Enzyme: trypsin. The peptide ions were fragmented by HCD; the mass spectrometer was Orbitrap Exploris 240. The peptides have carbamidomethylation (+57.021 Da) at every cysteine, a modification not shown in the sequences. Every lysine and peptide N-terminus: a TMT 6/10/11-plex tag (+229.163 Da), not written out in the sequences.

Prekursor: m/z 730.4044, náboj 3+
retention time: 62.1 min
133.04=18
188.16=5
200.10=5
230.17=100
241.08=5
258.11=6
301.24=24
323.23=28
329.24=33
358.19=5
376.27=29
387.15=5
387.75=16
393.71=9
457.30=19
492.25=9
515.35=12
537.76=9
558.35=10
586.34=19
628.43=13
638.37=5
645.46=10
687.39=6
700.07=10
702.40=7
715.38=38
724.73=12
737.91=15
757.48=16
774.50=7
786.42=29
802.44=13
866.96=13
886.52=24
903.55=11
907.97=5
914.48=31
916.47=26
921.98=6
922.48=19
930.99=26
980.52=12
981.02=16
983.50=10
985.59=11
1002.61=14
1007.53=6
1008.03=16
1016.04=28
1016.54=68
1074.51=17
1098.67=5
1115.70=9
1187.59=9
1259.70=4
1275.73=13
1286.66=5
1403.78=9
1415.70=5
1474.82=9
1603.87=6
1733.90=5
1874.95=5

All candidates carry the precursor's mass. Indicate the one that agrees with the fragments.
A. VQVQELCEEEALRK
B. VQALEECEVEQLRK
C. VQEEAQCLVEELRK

Option: C; peptide: VQEEAQCLVEELRK. Number of matched b and y ions: 7 for A, 7 for B and 29 for C.

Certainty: 0.99
Peak annotations: 230.17 tag ion, 715.38 b4, 329.24 b1, 914.48 b6, 786.42 b5, 376.27 y1, 323.23 y3(2+), 930.99 y13(2+), 301.24 a1, 886.52 y5-17, 457.30 b2, 586.34 b3, 922.48 y13-17(2+), 133.04 imm C(cam), 1074.51 b7, 387.75 y4(2+), 757.48 y4-17, 737.91 y10(2+), 1002.61 y6, 802.44 y11(2+), 1275.73 y8, 628.43 y3-17, 866.96 y12(2+), 515.35 y2-17, 724.73 precursor-17(3+), 985.59 y6-17, 903.55 y5, 558.35 y7(2+), 645.46 y3, 1403.78 y9, 1187.59 b8, 1115.70 y7, 1474.82 y10, 702.40 y9(2+), 774.50 y4, 1603.87 y11, 687.39 a4, 921.98 y13-18(2+), 258.11 int(QE), 387.15 int(QEE), 1415.70 b10, 200.10 int(AQ), 638.37 y8(2+), 1286.66 b9, 1098.67 y7-17